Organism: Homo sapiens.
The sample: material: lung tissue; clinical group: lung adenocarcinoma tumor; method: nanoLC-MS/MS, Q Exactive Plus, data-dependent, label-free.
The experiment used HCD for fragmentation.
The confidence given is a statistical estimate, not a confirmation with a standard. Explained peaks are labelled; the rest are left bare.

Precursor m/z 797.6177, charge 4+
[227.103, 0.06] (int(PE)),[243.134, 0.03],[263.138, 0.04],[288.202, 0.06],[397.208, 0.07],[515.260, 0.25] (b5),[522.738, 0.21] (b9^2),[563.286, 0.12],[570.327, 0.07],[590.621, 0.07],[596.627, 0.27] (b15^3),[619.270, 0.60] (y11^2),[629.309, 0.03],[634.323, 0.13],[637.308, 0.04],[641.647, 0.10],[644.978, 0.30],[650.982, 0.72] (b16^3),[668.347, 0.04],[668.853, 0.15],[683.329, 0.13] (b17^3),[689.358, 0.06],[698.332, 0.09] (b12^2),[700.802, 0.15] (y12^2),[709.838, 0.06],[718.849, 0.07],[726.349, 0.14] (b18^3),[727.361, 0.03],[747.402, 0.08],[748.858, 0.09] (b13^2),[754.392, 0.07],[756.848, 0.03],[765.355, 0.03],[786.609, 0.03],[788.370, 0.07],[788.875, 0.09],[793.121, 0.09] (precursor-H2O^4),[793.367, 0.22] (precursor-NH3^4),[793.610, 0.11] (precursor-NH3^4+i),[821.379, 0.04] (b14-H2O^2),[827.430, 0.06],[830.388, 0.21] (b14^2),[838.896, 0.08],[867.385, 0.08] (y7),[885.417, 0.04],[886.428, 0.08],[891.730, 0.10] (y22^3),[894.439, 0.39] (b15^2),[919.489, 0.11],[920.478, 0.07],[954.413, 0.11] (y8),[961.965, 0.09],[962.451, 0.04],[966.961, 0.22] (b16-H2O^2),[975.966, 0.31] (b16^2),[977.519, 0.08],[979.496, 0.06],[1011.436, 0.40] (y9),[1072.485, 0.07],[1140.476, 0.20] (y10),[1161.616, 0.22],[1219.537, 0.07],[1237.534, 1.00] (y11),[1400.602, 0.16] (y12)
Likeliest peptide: SVGRDEREDITHTYKYPEGSSEEREAF
Posterior probability: 0.90
Calculated monoisotopic mass: 3186.4490 Da
Intensity explained: 68%
Cleavages seen: 11 of 26
Organism: Homo sapiens